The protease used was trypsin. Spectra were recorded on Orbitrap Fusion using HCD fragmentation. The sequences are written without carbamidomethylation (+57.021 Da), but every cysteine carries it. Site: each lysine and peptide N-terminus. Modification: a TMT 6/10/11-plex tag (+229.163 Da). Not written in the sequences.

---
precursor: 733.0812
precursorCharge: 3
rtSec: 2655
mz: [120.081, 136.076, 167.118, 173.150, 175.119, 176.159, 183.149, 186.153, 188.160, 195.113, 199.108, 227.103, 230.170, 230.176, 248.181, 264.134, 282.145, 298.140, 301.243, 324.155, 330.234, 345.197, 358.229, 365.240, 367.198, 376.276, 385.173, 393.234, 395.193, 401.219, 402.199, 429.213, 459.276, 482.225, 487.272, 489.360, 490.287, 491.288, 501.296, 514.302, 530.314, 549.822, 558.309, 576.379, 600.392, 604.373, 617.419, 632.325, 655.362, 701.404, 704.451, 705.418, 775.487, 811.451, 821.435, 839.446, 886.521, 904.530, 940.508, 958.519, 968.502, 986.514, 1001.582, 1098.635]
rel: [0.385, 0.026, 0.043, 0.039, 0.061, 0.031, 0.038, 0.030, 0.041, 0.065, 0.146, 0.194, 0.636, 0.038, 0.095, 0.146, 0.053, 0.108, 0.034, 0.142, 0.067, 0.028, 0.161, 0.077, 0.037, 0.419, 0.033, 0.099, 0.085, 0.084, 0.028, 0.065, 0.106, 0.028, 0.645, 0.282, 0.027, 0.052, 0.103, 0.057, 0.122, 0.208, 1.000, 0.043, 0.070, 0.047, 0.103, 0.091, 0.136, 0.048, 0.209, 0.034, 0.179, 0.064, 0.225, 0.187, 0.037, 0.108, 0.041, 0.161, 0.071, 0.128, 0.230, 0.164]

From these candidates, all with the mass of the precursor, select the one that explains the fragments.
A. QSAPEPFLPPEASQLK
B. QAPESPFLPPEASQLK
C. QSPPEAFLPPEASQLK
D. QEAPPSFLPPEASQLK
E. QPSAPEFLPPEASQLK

(D)
Matched b and y ions stand at 13 for A, 14 for B, 13 for C, 16 for D and 13 for E.

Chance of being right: 99%
Assignments:
imm(F)	120.08
internal PP-CO	167.12
internal PP	195.11
internal PE-CO	199.11
internal PE	227.10
cleaved tag	230.17
internal PPS-H2O	264.13
internal PPS	282.15
internal EAP	298.14
internal PPE	324.16
a1	330.23
b1	358.23
y1	376.28
internal PEAS	385.17
internal EAPP	395.19
internal PPSF	429.21
a2	459.28
internal PPEAS	482.23
b2	487.27
y2	489.36
y7²⁺	501.30
a3	530.31
y8²⁺	549.82
b3	558.31
y3-NH3	600.39
y3	617.42
b4	655.36
y4	704.45
y5	775.49
a6	811.45
b6-H2O	821.44
b6	839.45
y6-H2O	886.52
y6	904.53
a7	958.52
b7-H2O	968.50
b7	986.51
y7	1001.58
y8	1098.64